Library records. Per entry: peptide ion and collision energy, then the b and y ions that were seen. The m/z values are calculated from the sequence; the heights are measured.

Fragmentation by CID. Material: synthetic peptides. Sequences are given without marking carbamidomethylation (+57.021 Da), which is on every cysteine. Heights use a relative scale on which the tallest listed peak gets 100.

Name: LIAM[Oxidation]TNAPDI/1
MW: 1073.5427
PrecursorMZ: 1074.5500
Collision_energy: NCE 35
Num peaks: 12
344.182 3 y3
415.219 2 y4
529.262 2 y5
546.296 2 b5
630.309 4 y6
660.339 8 b6
731.376 100 b7
777.345 6 y7
828.428 4 b8
848.382 16 y8
943.455 21 b9
961.466 9 y9

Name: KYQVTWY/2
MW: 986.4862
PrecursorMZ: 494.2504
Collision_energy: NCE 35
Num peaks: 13
182.081 50 y1
260.150 2 b4++
292.166 4 b2
310.674 2 b5++
368.160 41 y2
403.713 15 b6++
420.224 29 b3
469.208 37 y3
519.293 49 b4
568.277 27 y4
620.340 44 b5
696.335 4 y5
806.420 100 b6

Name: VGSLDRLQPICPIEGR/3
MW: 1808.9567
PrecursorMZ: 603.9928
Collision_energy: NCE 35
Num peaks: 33
232.140 4 y2
286.164 8 y5++
357.213 5 b4
361.183 3 y3
366.179 20 y6++
371.216 9 b7++
435.246 33 b8++
471.247 100 y8++
472.240 6 b5
474.267 3 y4
483.772 13 b9++
535.277 6 y9++
540.314 63 b10++
571.320 71 y5
591.819 4 y10++
620.329 44 b11++
628.341 3 b6
668.856 1 b12++
669.869 4 y11++
725.398 2 b13++
727.383 16 y12++
731.350 75 y6
741.425 6 b7
783.925 8 y13++
789.919 5 b14++
818.430 1 b15++
827.441 34 y14++
844.435 3 y7
855.951 22 y15++
869.484 58 b8
941.487 44 y8
1079.621 7 b10
1239.651 2 b11

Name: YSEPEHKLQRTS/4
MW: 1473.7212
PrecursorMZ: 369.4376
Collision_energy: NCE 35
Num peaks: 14
251.103 3 b2
290.503 6 y7+++
302.674 2 y5++
333.517 1 y8+++
363.199 4 y3
408.883 4 y10+++
435.251 15 y7++
436.201 8 b7++
437.893 100 y11+++
477.198 1 b4
491.257 4 y4
499.773 3 y8++
548.299 38 y9++
604.341 2 y5

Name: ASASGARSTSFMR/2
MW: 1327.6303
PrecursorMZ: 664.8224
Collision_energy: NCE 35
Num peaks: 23
301.156 3 b7++
306.159 9 y2
317.146 3 b4
438.712 6 b10++
442.724 6 y7++
445.204 6 b6
453.228 21 y3
478.243 9 y8++
506.753 12 y9++
512.246 3 b11++
540.260 29 y4
550.269 21 y10++
577.767 32 b12++
585.788 15 y11++
601.305 47 b7
629.304 26 y12++
641.308 62 y5
688.337 6 b8
728.340 94 y6
789.385 21 b9
876.417 18 b10
1023.485 62 b11
1154.526 100 b12

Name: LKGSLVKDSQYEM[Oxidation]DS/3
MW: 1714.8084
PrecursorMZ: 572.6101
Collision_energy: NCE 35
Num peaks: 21
221.077 6 y2
242.186 5 b2
363.747 5 b7++
368.112 7 y3
421.261 4 b8++
464.777 5 b9++
497.155 6 y4
499.324 15 b5
528.806 31 b10++
559.719 2 y9++
598.392 9 b6
609.253 1 y10++
610.338 35 b11++
660.218 10 y5
665.795 4 y11++
674.859 25 b12++
737.822 2 y13++
748.377 89 b13++
788.277 2 y6
805.890 100 b14++
990.336 2 y8

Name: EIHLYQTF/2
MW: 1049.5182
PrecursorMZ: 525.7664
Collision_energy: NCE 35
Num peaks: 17
166.086 65 y1
243.134 4 b2
267.134 74 y2
380.193 9 b3
392.703 2 b6++
395.193 18 y3
404.703 2 y6++
443.227 99 b7++
461.245 2 y7++
493.277 17 b4
558.256 4 y4
656.340 17 b5
671.340 5 y5
784.399 84 b6
808.399 2 y6
885.446 100 b7
921.483 1 y7

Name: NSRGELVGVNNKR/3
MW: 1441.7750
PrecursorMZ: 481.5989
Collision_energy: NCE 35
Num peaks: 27
175.119 5 y1
266.154 9 y4++
272.627 1 b5++
303.214 4 y2
315.688 20 y5++
329.169 5 b6++
344.198 40 y6++
358.183 2 b3
378.704 3 b7++
393.733 25 y7++
407.214 5 b8++
417.257 12 y3
450.275 11 y8++
456.749 3 b9++
514.796 12 y9++
531.300 69 y4
543.307 5 y10++
544.247 23 b5
621.357 2 y11++
630.368 14 y5
657.331 73 b6
664.873 3 y12++
687.390 100 y6
756.400 28 b7
786.458 7 y7
813.421 28 b8
912.490 4 b9

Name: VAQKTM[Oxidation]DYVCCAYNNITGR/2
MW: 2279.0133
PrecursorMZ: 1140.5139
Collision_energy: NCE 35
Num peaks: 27
446.272 10 y4
528.314 5 b5
674.358 20 y6
790.376 35 b7
837.421 30 y7
876.861 20 y14++
908.458 20 y8
927.384 5 y15++
953.440 15 b8
974.424 15 b16++
991.432 30 y16++
1024.947 15 b17++
1052.508 15 b9
1053.458 15 b18++
1055.461 15 y17++
1068.489 35 y9
1090.980 35 y18++
1212.539 5 b10
1228.520 60 y10
1327.588 35 y11
1443.607 10 b12
1490.651 100 y12
1605.678 10 y13
1606.670 20 b13
1752.714 15 y14
1853.761 35 y15
1947.840 5 b16

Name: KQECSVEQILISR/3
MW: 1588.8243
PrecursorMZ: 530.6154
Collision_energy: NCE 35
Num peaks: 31
175.119 4 y1
244.663 2 y4++
262.151 20 y2
301.205 4 y5++
365.235 7 y6++
366.671 4 b6++
375.235 76 y3
386.203 2 b3
429.756 9 y7++
431.192 17 b7++
479.290 2 y8++
488.319 100 y4
495.221 40 b8++
522.806 2 y9++
546.234 3 b4
551.763 70 b9++
601.403 23 y5
602.821 8 y10++
608.306 48 b10++
633.266 4 b5
664.848 33 b11++
667.343 1 y11++
708.364 19 b12++
729.462 13 y6
731.372 2 y12++
732.334 14 b6
858.504 7 y7
861.377 9 b7
957.573 1 y8
989.436 9 b8
1102.520 3 b9

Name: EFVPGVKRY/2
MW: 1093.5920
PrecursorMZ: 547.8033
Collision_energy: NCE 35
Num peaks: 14
182.081 64 y1
277.118 40 b2
283.176 2 y4++
311.687 3 y5++
338.182 7 y2
360.214 68 y6++
376.187 11 b3
379.216 2 b7++
409.748 26 y7++
457.266 100 b8++
466.277 44 y3
473.239 2 b4
483.282 16 y8++
530.261 24 b5

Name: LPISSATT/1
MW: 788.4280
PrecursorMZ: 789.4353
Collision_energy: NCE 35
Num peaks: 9
324.228 15 b3
379.182 3 y4
411.260 28 b4
466.214 14 y5
498.292 19 b5
569.329 100 b6
579.298 7 y6
670.377 67 b7
676.351 27 y7

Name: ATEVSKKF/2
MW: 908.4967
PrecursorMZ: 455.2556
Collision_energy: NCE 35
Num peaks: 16
166.086 32 y1
173.092 35 b2
294.181 25 y2
302.135 22 b3
304.692 5 y5++
369.213 77 y6++
372.716 20 b7++
401.203 22 b4
419.737 100 y7++
422.276 15 y3
488.235 10 b5
509.308 73 y4
608.377 75 y5
616.330 12 b6
737.419 80 y6
744.425 50 b7